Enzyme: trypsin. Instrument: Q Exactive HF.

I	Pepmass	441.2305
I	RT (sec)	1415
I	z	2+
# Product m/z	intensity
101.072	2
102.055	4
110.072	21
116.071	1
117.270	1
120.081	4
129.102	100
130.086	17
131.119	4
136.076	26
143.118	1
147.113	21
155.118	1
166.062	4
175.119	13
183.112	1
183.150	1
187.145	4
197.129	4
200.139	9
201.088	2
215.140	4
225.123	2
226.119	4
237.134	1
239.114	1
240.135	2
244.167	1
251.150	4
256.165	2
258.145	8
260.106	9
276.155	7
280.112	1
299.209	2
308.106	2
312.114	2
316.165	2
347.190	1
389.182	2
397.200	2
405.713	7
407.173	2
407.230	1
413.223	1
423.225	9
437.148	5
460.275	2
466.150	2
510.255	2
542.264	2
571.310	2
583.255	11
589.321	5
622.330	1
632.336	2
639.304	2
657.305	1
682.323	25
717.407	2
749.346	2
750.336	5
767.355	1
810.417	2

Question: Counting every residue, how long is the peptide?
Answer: The peptide has 7 residues.

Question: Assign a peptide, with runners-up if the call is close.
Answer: AKVC[Carbamidomethyl]FEK (0.99)

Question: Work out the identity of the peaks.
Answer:
129.10 y1-H2O
682.32 y5
147.11 y1
130.09 y1-NH3
583.26 y4
200.14 b2
423.23 y3
258.15 y2-H2O
276.16 y2
405.71 y6(2+)
437.15 int C[Carbamidomethyl]FE
120.08 imm. F
102.06 imm. E
397.20 y6-NH3(2+)
299.21 b3
407.17 int VC[Carbamidomethyl]F
810.42 y6
183.11 b2-NH3

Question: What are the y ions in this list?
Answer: y1, y2, y3, y4, y5 and y6.

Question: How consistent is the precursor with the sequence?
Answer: Theoretical m/z 441.2311; mass error -1.4 ppm.